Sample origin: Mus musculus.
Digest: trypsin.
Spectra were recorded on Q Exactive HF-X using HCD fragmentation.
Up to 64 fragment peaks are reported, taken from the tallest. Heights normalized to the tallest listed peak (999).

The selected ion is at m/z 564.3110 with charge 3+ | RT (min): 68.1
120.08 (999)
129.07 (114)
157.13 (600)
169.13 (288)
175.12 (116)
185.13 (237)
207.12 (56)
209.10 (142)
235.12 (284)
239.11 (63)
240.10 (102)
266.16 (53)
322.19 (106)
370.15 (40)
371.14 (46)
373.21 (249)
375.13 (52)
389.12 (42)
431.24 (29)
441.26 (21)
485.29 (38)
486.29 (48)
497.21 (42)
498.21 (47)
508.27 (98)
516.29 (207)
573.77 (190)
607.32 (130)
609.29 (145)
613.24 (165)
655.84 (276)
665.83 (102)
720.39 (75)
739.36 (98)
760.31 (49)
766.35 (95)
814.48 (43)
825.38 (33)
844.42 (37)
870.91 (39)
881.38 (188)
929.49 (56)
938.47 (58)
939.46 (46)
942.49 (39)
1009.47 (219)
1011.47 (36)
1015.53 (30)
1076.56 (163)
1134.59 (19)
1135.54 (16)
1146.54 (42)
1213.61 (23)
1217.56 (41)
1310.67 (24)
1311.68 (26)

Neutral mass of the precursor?
1689.911 Da, i.e. (m/z − 1.00728) × 3.

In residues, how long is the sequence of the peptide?
Number of residues: 15.

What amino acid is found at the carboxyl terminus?
The residue is lysine (K).

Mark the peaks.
{"120.08": "imm(F)", "157.13": "a2", "235.12": "internal PH", "655.84": "y11^2", "373.21": "y3", "185.13": "b2", "1076.56": "y9", "607.32": "y10^2", "207.12": "internal PH-CO", "929.49": "y8", "486.29": "y4", "814.48": "y7", "497.21": "internal PHFD", "431.24": "internal PVPH", "1311.68": "y11 iso1", "1310.67": "y11", "1213.61": "y10"}

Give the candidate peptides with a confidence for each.
ALPVPHFDTINLPEK
Confidence in the match: 99%
Further peaks fit a co-eluting peptide: QQMQDFFLAHKDEEWFR/4 at m/z 564.51, with y1 175.12, y2 322.19, y3 508.27, y5 766.35, y6 881.38, y7 1009.47